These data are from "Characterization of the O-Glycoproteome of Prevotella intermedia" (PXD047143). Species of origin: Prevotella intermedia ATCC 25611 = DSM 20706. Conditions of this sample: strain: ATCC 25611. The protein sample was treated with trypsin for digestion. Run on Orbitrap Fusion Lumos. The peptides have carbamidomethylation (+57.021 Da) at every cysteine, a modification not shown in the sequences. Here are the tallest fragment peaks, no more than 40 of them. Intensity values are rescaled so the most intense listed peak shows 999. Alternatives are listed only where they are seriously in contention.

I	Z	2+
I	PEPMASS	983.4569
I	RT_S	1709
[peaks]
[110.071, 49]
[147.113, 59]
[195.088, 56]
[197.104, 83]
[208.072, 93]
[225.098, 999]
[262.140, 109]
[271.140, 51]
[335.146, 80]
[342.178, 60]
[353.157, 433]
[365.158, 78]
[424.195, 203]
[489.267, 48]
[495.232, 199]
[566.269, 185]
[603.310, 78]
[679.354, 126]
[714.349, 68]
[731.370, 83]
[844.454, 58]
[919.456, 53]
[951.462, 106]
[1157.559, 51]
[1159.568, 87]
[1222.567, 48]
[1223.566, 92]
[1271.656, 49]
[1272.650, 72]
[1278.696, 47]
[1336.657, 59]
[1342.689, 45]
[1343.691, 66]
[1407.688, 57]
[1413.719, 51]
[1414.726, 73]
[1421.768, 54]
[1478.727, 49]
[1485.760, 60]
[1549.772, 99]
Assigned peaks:
- 110.071: immonium H
- 147.113: y(1)
- 197.104: a(2)
- 225.098: b(2)
- 262.140: y(2)
- 271.140: int. QAA
- 335.146: b(3)-H2O
- 342.178: int. NNL
- 353.157: b(3)
- 424.195: b(4)
- 489.267: y(4)
- 495.232: b(5)
- 566.269: b(6)
- 603.310: y(5)
- 679.354: b(7)
- 714.349: y(6)-NH3
- 731.370: y(6)
- 951.462: parent-CH4SO^2
Candidate sequences:
1) SHQAAAIMM(ox)MFQNNLDK (very low, 35%)
2) SHQAAAIM(ox)MMFQNNLDK (very low, 25%)
3) SHQAAAIMMM(ox)FQNNLDK (very low, 15%)